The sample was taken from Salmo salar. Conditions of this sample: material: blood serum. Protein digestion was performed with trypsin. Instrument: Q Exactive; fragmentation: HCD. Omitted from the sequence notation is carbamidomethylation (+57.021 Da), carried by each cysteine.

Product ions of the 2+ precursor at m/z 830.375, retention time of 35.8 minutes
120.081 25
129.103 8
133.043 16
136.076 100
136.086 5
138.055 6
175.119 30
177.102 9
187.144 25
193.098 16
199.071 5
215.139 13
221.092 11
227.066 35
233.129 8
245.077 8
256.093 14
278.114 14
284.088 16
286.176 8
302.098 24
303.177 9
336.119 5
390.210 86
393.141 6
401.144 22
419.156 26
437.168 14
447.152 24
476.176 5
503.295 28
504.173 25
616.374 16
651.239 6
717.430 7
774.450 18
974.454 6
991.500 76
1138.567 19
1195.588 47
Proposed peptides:
1) EDGYGFCGGTLISQR - very strong
Modifications: only the fixed ones; Formula: C70H106N20O25S; Intensity explained: 84%; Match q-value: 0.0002; Residues the ladder does not order: E1-D2, C7-G8
What each peak is: {"F immonium": 120.081, "C(cam) immonium": 133.043, "Y immonium": 136.076, "y1": 175.119, "int(TL-CO)": 187.144, "int(GY-CO)": 193.098, "int(TL)": 215.139, "int(GY)": 221.092, "b2-H2O": 227.066, "b2": 245.077, "int(GYG)": 278.114, "b3-H2O": 284.088, "b3": 302.098, "y2": 303.177, "int(DGY)": 336.119, "y3": 390.210, "int(DGYG)": 393.141, "b4-H2O": 447.152, "y4": 503.295, "b5-H2O": 504.173, "y5": 616.374, "b6-H2O": 651.239, "y6": 717.430, "y7": 774.450, "y9": 991.500, "y10": 1138.567, "y11": 1195.588}